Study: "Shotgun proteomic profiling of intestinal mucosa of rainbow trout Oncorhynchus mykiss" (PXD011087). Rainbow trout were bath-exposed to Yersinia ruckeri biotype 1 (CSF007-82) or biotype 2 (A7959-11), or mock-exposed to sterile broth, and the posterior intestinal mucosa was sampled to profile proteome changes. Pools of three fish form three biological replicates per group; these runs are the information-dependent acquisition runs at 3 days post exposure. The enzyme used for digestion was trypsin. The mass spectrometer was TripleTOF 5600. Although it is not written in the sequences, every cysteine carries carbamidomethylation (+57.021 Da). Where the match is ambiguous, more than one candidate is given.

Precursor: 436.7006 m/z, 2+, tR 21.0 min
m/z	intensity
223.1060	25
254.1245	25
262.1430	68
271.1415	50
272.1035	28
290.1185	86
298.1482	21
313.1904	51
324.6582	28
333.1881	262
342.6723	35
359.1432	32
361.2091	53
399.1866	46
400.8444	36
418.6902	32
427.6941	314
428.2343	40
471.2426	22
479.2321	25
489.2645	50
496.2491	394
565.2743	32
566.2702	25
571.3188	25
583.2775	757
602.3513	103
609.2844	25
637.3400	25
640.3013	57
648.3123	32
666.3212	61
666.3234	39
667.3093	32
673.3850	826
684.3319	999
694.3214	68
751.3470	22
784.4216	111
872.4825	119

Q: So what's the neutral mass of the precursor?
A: 871.387 Da, which is the difference m/z − 1.00728 multiplied by 2.

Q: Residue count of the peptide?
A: 8 residues in total.

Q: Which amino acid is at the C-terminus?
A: R (arginine).

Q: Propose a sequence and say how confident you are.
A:
  GMTSYGTR, 99%

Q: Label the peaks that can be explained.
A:
  272.1035 b3-H2O
  290.1185 b3
  333.1881 y3
  342.6723 y6++
  359.1432 b4-H2O
  399.1866 y7-H2O++
  427.6941 parent-H2O++
  479.2321 y4-NH3
  496.2491 y4
  565.2743 y5-H2O
  583.2775 y5
  666.3212 y6-H2O
  667.3093 y6-NH3
  684.3319 y6

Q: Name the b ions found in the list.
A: b3.

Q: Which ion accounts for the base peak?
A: Identity of m/z 684.3319: y6 - the last 6 residues (TSYGTR), charge 1+.

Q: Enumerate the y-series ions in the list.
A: y3, y4, y5 and y6.

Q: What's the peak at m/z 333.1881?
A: Assignment for m/z 333.1881: y3, i.e. the last 3 residues (GTR), charge 1+.